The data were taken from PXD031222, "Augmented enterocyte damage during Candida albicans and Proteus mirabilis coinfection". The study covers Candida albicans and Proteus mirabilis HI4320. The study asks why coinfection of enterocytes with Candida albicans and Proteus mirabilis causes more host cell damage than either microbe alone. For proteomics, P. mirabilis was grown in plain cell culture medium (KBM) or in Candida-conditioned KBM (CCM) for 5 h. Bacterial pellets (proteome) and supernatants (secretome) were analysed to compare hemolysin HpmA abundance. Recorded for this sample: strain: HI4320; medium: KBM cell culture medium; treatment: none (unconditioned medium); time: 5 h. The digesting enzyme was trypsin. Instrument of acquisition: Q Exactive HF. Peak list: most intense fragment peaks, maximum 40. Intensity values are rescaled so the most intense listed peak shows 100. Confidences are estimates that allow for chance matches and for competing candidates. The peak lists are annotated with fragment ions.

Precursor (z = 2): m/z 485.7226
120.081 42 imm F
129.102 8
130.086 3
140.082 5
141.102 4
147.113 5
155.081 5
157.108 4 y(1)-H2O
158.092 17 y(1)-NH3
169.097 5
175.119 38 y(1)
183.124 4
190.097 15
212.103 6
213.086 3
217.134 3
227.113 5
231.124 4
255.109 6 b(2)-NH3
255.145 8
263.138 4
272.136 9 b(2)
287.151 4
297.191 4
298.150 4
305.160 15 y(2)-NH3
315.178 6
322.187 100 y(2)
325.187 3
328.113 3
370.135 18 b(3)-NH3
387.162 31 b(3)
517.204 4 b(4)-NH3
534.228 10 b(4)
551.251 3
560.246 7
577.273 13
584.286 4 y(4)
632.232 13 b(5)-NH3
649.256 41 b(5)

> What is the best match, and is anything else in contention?
RDDFDFR [0.99]

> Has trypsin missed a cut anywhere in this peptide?
Count: 1. Location: after R1.